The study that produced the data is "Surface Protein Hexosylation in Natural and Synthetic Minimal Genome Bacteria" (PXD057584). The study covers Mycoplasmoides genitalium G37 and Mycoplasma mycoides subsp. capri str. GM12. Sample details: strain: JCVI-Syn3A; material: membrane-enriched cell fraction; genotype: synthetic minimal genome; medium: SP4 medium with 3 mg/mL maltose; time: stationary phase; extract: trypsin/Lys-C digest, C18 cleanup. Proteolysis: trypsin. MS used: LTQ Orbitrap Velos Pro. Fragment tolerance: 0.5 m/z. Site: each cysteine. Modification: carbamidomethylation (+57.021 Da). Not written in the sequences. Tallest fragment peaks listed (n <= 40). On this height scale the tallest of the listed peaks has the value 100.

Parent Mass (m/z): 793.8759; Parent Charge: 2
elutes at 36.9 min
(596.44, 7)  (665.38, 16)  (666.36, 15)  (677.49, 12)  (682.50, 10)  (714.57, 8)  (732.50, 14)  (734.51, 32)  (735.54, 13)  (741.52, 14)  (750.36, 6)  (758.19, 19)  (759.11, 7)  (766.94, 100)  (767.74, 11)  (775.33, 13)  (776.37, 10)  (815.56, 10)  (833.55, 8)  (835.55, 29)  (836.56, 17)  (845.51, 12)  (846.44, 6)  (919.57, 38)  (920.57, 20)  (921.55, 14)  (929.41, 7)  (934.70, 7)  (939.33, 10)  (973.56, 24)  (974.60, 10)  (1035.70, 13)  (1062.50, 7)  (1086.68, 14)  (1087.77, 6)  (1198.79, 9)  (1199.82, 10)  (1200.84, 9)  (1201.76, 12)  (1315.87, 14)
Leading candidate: GTNDLIQYSFASDR [90%]
Modified residues: none; Elemental formula: C68H103N19O25; Calculated monoisotopic mass: 1585.7372 Da; Bond coverage: 5 of 13; Observed mass: 1585.737 Da; Stretches of unproven order: G1-D4, S9-R14
What each peak is:
(596.44, 7)[b6-H2O]  (665.38, 16)[y6-NH3]  (666.36, 15)[unknown]  (677.49, 12)[unknown]  (682.50, 10)[y6]  (714.57, 8)[a7]  (732.50, 14)[unknown]  (734.51, 32)[unknown]  (735.54, 13)[unknown]  (741.52, 14)[unknown]  (750.36, 6)[unknown]  (758.19, 19)[unknown]  (759.11, 7)[unknown]  (766.94, 100)[unknown]  (767.74, 11)[unknown]  (775.33, 13)[unknown]  (776.37, 10)[unknown]  (815.56, 10)[unknown]  (833.55, 8)[unknown]  (835.55, 29)[unknown]  (836.56, 17)[unknown]  (845.51, 12)[y7]  (846.44, 6)[y7 iso1]  (919.57, 38)[unknown]  (920.57, 20)[unknown]  (921.55, 14)[unknown]  (929.41, 7)[unknown]  (934.70, 7)[unknown]  (939.33, 10)[unknown]  (973.56, 24)[y8]  (974.60, 10)[unknown]  (1035.70, 13)[unknown]  (1062.50, 7)[unknown]  (1086.68, 14)[y9]  (1087.77, 6)[y9 iso1]  (1198.79, 9)[unknown]  (1199.82, 10)[y10]  (1200.84, 9)[y10 iso1]  (1201.76, 12)[unknown]  (1315.87, 14)[unknown]